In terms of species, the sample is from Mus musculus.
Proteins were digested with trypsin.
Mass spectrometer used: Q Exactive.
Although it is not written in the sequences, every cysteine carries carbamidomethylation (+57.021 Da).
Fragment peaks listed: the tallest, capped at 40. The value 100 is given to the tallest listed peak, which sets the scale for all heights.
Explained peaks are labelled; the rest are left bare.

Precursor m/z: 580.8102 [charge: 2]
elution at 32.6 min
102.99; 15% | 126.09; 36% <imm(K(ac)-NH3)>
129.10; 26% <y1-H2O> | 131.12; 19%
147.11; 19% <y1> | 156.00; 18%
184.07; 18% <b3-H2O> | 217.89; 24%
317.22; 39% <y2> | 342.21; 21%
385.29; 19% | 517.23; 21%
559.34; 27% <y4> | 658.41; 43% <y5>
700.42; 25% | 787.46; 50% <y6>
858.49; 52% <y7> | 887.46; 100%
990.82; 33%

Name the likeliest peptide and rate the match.
- GSGTAEVELK[Acetyl]K | 98%

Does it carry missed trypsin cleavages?
Missed sites: 0.

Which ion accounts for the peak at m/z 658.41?
m/z 658.41 represents y5, namely the last 5 residues (VELKK), charge 1+.